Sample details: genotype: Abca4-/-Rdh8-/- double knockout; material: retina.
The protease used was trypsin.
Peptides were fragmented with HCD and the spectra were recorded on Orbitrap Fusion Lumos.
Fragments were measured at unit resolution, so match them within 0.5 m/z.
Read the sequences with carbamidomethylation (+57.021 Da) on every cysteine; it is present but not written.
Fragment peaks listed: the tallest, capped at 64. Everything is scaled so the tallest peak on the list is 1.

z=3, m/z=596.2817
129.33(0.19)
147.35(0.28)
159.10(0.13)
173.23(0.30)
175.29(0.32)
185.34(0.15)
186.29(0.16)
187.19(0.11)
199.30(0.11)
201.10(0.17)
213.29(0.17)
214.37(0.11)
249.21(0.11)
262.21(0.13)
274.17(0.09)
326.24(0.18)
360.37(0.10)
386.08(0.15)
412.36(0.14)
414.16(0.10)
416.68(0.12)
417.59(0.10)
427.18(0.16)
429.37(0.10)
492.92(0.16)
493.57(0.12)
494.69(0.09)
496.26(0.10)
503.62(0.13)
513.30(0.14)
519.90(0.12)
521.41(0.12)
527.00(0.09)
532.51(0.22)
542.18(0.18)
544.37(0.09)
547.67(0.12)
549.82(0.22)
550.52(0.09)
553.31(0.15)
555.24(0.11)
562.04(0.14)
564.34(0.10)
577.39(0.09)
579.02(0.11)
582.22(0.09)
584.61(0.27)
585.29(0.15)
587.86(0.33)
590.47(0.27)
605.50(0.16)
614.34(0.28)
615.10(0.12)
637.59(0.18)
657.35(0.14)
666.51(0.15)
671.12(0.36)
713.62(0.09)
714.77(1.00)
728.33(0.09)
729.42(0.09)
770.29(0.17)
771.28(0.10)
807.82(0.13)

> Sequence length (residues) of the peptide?
A total of 17 residues.

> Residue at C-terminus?
Residue: arginine (R).

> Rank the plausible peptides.
SSGQSLEDGGVLDHMVR [99%]

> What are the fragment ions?
175.29 (y1), 274.17 (y2), 657.35 (y5), 770.29 (y6), 549.82 (y10^2), 671.12 (y12^2), 714.77 (y13^2), 614.34 (y11^2 or b13-18^2), 590.47 (p-18^3), 771.28 (y6 13C)

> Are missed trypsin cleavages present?
None present.